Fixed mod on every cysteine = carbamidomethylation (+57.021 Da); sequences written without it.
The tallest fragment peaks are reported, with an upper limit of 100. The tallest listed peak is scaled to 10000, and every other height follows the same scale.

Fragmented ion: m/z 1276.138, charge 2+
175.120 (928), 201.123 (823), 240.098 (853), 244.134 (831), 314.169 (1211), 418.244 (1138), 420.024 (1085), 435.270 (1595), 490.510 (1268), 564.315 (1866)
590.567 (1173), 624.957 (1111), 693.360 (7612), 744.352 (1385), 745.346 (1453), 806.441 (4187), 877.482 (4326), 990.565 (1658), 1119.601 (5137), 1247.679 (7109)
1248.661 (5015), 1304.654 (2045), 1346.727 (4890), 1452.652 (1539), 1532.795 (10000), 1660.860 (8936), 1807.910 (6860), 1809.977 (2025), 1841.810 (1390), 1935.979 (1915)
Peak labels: y1 = 175.120, y3 = 435.270, y4 = 564.315, y5 = 693.360, y6 = 806.441, y7 = 877.482, y8 = 990.565, y9 = 1119.601, y10 = 1247.679, y11 = 1346.727, y13 = 1532.795, y14 = 1660.860, y15 = 1807.910, y16 = 1935.979, b3 = 314.169, b7 = 744.352, y3-17 = 418.244, LS internal = 201.123
Shortlist:
  AELSSQQFQGEVQELAIEEFLR (very strong, 99%)
PTMs: none; Molecular formula: C112H175N29O39; Intensity explained: 78%; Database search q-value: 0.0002; Order not shown by the fragments: A1-L3, S4-Q6, G10-E11, F20-L21

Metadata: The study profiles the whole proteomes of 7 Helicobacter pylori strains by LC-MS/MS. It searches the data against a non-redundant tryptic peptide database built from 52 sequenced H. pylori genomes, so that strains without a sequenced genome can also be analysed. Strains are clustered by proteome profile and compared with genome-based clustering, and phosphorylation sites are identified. Experimental condition: organism: Helicobacter pylori. The proteins were cleaved with trypsin.